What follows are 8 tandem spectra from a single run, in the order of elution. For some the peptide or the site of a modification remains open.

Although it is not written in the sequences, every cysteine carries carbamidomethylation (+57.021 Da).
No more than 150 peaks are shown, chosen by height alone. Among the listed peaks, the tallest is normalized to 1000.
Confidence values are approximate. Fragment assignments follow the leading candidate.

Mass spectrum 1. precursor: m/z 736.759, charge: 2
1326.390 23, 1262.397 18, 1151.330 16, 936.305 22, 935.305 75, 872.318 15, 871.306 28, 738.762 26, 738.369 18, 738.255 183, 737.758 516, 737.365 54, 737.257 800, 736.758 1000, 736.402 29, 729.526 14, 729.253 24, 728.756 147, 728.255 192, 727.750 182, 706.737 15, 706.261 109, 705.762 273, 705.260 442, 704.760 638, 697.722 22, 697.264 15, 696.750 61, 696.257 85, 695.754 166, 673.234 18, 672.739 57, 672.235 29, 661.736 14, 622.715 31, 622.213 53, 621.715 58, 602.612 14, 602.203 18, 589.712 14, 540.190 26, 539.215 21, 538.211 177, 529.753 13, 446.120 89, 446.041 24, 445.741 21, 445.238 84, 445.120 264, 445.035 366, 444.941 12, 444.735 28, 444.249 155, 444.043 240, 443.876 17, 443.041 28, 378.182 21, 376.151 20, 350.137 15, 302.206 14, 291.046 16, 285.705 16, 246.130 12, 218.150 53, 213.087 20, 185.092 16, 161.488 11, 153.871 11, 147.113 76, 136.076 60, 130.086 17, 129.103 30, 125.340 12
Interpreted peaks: no ion series assigned
Plausible peptides: no reliable match

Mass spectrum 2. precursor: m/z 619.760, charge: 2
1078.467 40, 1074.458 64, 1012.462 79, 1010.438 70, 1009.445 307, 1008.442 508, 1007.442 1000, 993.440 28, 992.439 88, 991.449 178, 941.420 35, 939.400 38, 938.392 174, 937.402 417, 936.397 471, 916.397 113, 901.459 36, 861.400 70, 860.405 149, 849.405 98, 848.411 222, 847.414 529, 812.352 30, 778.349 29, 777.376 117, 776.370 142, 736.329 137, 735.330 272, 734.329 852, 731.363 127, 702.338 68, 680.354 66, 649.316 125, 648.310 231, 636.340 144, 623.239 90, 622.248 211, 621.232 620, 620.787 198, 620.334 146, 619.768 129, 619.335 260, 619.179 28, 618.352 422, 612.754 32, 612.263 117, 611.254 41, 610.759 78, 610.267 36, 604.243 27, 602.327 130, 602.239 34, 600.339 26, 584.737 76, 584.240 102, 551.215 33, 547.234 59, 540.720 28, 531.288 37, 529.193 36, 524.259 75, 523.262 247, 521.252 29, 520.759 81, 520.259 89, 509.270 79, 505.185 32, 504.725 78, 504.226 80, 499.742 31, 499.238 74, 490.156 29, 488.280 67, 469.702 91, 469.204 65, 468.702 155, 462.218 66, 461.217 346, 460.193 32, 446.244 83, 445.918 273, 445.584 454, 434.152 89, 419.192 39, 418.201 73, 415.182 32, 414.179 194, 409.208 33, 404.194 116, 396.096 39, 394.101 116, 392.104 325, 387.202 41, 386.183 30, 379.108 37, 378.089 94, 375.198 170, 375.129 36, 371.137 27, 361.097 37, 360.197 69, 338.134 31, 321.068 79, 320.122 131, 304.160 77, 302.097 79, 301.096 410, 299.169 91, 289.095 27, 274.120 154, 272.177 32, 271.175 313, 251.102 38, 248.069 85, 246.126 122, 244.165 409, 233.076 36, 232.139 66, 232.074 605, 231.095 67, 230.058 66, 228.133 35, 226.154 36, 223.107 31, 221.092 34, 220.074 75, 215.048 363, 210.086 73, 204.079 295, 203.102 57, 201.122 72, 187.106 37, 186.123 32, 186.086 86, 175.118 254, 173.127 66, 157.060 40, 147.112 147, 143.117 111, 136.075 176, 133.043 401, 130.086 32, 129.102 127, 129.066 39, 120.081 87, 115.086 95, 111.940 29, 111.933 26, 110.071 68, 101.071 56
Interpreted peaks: 175.118 (y1 +R), 304.160 (y2 +E), 418.201 (y3 +N), 531.288 (y4 +I), 602.327 (y5 +A), 731.363 (y6 +E), 860.405 (y7 +E), 991.449 (y8 +M), 1078.467 (y9 +S), 248.069 (b2 +CS), 379.108 (b3 +M), 230.058 (b2-H2O), 361.097 (b3-H2O), 133.043 (a1), 220.074 (a2), 610.759 (precursor-H2O++)
Plausible peptides:
- CSMEEAINER, probable

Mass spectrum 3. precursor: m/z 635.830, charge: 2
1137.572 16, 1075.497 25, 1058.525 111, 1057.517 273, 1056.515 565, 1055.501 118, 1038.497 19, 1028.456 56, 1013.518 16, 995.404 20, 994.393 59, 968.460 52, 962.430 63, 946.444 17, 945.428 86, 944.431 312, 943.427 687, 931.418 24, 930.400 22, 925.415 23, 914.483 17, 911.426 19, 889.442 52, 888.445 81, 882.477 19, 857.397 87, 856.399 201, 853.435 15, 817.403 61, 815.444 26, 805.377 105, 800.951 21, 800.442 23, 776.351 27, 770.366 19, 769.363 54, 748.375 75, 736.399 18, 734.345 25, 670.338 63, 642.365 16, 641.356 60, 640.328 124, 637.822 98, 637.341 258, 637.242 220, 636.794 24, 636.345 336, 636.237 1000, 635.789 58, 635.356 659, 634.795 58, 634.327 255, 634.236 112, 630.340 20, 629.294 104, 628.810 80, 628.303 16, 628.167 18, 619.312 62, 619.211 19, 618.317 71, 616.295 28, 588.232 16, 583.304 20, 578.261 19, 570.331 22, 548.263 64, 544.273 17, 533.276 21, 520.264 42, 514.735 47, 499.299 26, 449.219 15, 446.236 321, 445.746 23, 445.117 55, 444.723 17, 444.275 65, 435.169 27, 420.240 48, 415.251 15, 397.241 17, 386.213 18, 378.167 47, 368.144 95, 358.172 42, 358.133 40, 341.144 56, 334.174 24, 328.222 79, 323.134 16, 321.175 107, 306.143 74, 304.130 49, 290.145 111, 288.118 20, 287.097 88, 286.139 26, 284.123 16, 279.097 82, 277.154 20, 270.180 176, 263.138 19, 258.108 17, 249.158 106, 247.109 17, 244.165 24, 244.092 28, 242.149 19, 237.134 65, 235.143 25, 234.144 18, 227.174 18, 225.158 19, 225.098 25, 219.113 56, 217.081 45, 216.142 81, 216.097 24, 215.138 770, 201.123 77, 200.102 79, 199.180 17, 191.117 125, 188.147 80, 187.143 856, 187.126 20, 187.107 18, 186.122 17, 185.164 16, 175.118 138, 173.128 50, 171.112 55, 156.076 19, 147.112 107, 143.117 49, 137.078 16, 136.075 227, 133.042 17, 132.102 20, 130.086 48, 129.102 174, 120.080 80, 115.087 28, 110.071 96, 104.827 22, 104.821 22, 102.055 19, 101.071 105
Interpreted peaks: 147.112 (y1 +K), 234.144 (y2 +S), 321.175 (y3 +S), 420.240 (y4 +V), 583.304 (y5 +Y), 640.328 (y6 +G), 769.363 (y7 +E), 856.399 (y8 +S), 943.427 (y9 +S), 1056.515 (y10 +I), 215.138 (b2 +TL), 328.222 (b3 +I), 415.251 (b4 +S), 129.102 (y1-H2O), 130.086 (y1-NH3), 925.415 (y9-H2O), 1038.497 (y10-H2O), 397.241 (b4-H2O), 670.338 (b7-H2O), 187.143 (a2), 173.128 (internal IS-CO), 187.107 (internal VS), 199.180 (internal LI-CO), 201.123 (internal IS), 217.081 (internal SE), 227.174 (internal LI), 235.143 (internal YV-CO), 263.138 (internal YV), 102.055 (imm. E), 136.075 (imm. Y), 137.078 (imm. Y 13C), 188.147 (a2 13C), 216.142 (b2 13C), 770.366 (y7 13C), 857.397 (y8 13C), 944.431 (y9 13C), 945.428 (y9 13C2), 1057.517 (y10 13C), 1058.525 (y10 13C2)
Plausible peptides:
- TLISSEGYVSSK, confident

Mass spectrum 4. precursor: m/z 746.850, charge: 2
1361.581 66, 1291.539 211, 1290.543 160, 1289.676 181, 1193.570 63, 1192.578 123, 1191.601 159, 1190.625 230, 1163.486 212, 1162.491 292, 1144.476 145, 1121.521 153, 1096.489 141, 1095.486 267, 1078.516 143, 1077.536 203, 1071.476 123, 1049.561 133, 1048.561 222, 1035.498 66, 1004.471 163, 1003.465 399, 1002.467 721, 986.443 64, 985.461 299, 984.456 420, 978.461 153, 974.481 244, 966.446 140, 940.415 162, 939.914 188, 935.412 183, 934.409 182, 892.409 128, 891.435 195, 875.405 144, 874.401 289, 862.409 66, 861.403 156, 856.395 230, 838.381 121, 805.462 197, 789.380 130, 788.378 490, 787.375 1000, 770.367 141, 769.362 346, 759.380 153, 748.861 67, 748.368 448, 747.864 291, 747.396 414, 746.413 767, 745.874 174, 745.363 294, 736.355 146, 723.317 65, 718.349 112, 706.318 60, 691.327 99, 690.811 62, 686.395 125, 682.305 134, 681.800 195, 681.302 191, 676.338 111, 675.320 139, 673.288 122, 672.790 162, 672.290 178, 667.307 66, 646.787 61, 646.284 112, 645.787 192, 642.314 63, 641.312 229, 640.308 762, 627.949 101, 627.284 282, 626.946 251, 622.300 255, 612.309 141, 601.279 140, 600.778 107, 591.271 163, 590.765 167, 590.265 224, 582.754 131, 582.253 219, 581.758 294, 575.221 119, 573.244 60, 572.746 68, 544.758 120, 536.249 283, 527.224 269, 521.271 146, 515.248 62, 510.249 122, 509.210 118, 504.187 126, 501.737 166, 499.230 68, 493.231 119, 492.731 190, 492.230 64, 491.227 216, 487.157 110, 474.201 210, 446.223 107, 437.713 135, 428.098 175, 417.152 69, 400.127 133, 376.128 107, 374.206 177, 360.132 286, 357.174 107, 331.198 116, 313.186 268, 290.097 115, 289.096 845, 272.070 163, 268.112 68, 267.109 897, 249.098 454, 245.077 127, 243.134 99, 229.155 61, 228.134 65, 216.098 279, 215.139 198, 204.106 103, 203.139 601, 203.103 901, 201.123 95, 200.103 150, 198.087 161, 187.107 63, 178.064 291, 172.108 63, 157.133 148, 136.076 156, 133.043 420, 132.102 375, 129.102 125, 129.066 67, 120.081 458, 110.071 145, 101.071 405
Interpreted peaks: 132.102 (y1 +I), 203.139 (y2 +A), 331.198 (y3 +Q), 491.227 (y4 +C), 706.318 (y6 +SQ), 267.109 (b2 +EH), 527.224 (b4 +PY), 640.308 (b5 +L), 787.375 (b6 +F), 874.401 (b7 +S), 437.713 (b7++), 1002.467 (b8 +Q), 501.737 (b8++), 1162.491 (b9 +C), 581.758 (b9++), 645.787 (b10++ +Q), 681.302 (b11++ +A), 313.186 (y3-H2O), 474.201 (y4-NH3), 249.098 (b2-H2O), 509.210 (b4-H2O), 622.300 (b5-H2O), 769.362 (b6-H2O), 856.395 (b7-H2O), 984.456 (b8-H2O), 492.731 (b8-H2O++), 572.746 (b9-H2O++), 672.290 (b11-H2O++), 499.230 (a4), 759.380 (a6), 172.108 (internal QA-CO), 198.087 (internal SQ-H2O), 200.103 (internal QA), 216.098 (internal SQ), 289.096 (internal QC), 360.132 (internal CQA), 374.206 (internal PYL), 376.128 (internal SQC), 417.152 (internal QCQ), 504.187 (internal SQCQ), 101.071 (imm. Q), 110.071 (imm. H), 120.081 (imm. F), 133.043 (imm. C(cam)), 136.076 (imm. Y), 268.112 (b2 13C), 290.097 (internal QC 13C), 492.230 (y4 13C), 493.231 (b8-H2O++ 13C), 573.244 (b9-H2O++ 13C), 641.312 (b5 13C), 642.314 (b5 13C2), 646.284 (b10++ 13C), 646.787 (b10++ 13C2), 672.790 (b11-H2O++ 13C), 673.288 (b11-H2O++ 13C2), 681.800 (b11++ 13C), 682.305 (b11++ 13C2), 770.367 (b6-H2O 13C), 788.378 (b6 13C), 789.380 (b6 13C2), 875.405 (b7 13C), 985.461 (b8-H2O 13C), 1003.465 (b8 13C), 1004.471 (b8 13C2), 1163.486 (b9 13C)
Plausible peptides:
- EHPYLFSQCQAI, confident

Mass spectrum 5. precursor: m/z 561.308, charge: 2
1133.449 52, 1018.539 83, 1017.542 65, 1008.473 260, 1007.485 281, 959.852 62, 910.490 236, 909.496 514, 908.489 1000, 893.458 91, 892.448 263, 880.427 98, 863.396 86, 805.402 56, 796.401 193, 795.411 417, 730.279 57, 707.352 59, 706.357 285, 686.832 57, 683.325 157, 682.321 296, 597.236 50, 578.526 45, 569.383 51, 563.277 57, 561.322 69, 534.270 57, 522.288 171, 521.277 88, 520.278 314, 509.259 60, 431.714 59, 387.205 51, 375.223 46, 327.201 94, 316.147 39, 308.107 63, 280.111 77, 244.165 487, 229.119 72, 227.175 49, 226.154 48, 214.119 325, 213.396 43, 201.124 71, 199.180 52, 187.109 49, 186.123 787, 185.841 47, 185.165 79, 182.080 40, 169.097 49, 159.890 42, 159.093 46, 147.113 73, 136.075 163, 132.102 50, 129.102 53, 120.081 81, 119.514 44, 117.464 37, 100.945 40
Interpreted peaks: 147.113 (y1 +K), 375.223 (y3 +ID), 522.288 (y4 +F), 682.321 (y5 +C), 795.411 (y6 +I), 908.489 (y7 +L), 214.119 (b2 +NV), 327.201 (b3 +L), 129.102 (y1-H2O), 186.123 (a2), 199.180 (internal LI-CO), 201.124 (internal ID-CO), 227.175 (internal LI), 229.119 (internal ID), 280.111 (internal CF-CO), 308.107 (internal CF), 387.205 (internal LIC), 534.270 (internal LICF), 120.081 (imm. F), 683.325 (y5 13C), 909.496 (y7 13C)
Plausible peptides:
- NVLICFIDK, confident

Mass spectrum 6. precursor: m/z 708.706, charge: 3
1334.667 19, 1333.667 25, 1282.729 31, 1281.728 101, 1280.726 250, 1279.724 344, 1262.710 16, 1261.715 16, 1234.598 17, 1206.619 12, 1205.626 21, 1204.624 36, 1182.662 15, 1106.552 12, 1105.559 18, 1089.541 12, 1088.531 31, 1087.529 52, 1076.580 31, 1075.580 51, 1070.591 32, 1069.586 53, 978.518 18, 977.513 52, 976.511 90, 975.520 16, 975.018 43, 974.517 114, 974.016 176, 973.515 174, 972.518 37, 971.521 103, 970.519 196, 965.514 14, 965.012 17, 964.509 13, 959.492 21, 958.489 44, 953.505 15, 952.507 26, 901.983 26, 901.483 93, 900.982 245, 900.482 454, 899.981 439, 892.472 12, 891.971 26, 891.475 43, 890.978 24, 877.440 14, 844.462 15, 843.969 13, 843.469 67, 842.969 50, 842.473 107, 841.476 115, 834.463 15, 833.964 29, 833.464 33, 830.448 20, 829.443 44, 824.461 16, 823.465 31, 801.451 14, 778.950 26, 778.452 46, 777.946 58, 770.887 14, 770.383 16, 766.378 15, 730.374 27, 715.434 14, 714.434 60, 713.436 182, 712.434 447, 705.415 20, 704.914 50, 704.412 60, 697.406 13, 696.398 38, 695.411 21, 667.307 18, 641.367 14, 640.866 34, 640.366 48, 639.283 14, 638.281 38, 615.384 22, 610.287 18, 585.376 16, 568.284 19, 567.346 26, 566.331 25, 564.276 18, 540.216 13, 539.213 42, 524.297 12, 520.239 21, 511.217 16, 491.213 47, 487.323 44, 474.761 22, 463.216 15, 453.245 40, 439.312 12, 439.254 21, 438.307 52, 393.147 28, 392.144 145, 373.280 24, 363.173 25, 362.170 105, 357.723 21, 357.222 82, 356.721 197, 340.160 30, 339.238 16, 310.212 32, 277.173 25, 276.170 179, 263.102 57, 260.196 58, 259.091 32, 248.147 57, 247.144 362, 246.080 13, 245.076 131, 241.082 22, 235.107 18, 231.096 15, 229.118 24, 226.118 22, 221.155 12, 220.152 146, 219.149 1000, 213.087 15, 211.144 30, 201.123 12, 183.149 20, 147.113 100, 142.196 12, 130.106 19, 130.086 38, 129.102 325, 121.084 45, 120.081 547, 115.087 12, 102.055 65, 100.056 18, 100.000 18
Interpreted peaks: no ion series assigned
Plausible peptides: none found

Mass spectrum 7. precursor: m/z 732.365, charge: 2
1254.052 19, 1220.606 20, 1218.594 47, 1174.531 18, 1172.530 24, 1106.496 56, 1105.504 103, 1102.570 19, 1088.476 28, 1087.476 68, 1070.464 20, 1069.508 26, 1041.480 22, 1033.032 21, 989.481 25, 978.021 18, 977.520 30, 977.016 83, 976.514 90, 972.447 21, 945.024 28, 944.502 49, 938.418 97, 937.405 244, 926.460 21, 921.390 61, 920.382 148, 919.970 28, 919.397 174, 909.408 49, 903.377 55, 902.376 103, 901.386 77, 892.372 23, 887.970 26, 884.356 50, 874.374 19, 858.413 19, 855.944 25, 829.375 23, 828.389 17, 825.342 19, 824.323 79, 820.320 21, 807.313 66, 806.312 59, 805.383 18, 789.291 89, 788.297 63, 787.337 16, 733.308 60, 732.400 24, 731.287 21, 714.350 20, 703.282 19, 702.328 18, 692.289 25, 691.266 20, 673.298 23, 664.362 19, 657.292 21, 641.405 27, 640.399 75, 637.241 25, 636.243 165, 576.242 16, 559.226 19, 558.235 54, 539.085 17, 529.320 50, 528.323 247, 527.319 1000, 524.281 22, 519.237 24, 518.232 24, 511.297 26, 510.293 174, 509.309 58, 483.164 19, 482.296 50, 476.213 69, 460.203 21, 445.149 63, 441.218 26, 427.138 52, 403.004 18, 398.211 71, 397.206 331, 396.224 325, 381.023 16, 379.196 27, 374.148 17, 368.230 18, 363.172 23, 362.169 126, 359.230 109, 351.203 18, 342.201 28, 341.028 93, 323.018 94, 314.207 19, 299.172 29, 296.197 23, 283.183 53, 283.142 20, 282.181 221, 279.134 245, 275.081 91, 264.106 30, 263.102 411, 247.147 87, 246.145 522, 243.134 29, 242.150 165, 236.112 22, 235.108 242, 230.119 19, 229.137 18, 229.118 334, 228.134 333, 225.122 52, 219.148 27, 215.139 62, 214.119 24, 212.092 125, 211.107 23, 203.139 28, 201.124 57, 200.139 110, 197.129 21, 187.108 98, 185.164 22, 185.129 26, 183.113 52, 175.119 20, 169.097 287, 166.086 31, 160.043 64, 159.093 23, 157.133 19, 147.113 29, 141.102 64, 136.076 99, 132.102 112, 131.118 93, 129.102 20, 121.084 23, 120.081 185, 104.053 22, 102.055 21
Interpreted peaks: 132.102 (y1 +L), 246.145 (y2 +N), 359.230 (y3 +L), 527.319 (y5 +PA), 640.399 (y6 +L), 263.102 (b2 +DF), 362.169 (b3 +V), 476.213 (b4 +N), 636.243 (b5 +C), 824.323 (b7 +ST), 937.405 (b8 +L), 1105.504 (b10 +PA), 228.134 (y2-H2O), 229.118 (y2-NH3), 342.201 (y3-NH3), 510.293 (y5-NH3), 806.312 (b7-H2O), 919.397 (b8-H2O), 920.382 (b8-NH3), 1087.476 (b10-H2O), 235.108 (a2), 909.408 (a8), 141.102 (internal PA-CO), 157.133 (internal AL-CO), 169.097 (internal PA), 185.129 (internal AL), 197.129 (internal TL-H2O), 214.119 (internal VN), 215.139 (internal TL), 275.081 (internal NC), 282.181 (internal LPA), 299.172 (internal ALN), 374.148 (internal VNC), 396.224 (internal PALN), 120.081 (imm. F), 121.084 (imm. F 13C), 229.137 (y2-H2O 13C), 230.119 (y2-NH3 13C), 236.112 (a2 13C), 247.147 (y2 13C), 264.106 (b2 13C), 283.183 (internal LPA 13C), 363.172 (b3 13C), 511.297 (y5-NH3 13C), 528.323 (y5 13C), 637.241 (b5 13C), 641.405 (y6 13C), 921.390 (b8-NH3 13C), 1088.476 (b10-H2O 13C)
Plausible peptides:
- DFVNCSTLPALNL, confident

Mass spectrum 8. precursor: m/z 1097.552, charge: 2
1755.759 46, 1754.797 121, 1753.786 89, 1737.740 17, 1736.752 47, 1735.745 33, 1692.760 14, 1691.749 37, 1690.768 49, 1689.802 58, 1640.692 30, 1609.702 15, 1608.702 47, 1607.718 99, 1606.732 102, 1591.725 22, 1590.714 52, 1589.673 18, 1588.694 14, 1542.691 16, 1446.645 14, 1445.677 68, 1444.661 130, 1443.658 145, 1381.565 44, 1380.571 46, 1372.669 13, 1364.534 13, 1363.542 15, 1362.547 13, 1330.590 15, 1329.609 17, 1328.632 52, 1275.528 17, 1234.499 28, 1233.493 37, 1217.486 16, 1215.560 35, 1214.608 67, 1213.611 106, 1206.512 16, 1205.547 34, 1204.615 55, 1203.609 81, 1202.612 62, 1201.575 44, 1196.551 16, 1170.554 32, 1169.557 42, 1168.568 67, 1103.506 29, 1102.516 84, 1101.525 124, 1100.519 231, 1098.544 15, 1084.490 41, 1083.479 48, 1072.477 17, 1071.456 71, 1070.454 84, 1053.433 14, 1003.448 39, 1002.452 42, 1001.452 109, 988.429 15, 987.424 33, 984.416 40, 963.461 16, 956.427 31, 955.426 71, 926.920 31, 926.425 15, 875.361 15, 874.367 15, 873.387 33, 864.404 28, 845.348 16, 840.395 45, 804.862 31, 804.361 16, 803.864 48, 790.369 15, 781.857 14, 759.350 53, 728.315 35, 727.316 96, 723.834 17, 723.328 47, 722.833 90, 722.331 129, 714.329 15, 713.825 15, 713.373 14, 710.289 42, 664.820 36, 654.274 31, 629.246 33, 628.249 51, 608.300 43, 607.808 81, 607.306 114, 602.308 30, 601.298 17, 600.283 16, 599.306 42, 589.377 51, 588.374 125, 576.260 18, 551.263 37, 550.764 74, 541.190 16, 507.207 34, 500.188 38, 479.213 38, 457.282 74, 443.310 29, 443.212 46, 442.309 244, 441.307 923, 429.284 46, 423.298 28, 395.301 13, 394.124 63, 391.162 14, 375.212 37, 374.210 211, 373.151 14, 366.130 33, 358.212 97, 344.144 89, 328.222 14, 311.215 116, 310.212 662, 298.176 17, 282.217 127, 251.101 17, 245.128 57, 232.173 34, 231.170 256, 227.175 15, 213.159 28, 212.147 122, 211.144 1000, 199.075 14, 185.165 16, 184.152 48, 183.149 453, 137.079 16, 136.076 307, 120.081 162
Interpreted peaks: 231.170 (y2 +VI), 441.307 (y4 +PL), 588.374 (y5 +F), 227.175 (b2 +LL), 374.210 (b3 +M[+15.9949]), 759.350 (b6 +PQC), 873.387 (b7 +N), 1001.452 (b8 +Q), 1100.519 (b9 +V), 1213.611 (b10 +L), 1328.632 (b11 +D), 1443.658 (b12 +D), 1606.732 (b13 +Y), 1753.786 (b14 +F), 213.159 (y2-H2O), 423.298 (y4-H2O), 310.212 (b3-CH4SO), 1689.802 (b14-CH4SO), 1736.752 (b14-NH3), 344.144 (internal LDD), 358.212 (internal FPL), 373.151 (internal M[+15.9949]PQ), 394.124 (internal DDY), 443.212 (internal VLDD), 457.282 (internal FPLV), 500.188 (internal PQCN), 507.207 (internal LDDY), 541.190 (internal DDYF), 628.249 (internal PQCNQ), 727.316 (internal PQCNQV), 120.081 (imm. F), 136.076 (imm. Y), 137.079 (imm. Y 13C), 232.173 (y2 13C), 311.215 (b3-CH4SO 13C), 375.212 (b3 13C), 442.309 (y4 13C), 443.310 (y4 13C2), 589.377 (y5 13C), 728.315 (internal PQCNQV 13C), 1002.452 (b8 13C), 1003.448 (b8 13C2), 1101.525 (b9 13C), 1214.608 (b10 13C), 1444.661 (b12 13C), 1445.677 (b12 13C2), 1754.797 (b14 13C)
Plausible peptides:
- LLM[+15.9949]PQCNQVLDDYFPLVI, confident

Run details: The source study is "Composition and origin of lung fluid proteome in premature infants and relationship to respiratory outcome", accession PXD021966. Organism: Homo sapiens. The enzyme used for digestion was trypsin. Recorded with HCD fragmentation (instrument: Q Exactive).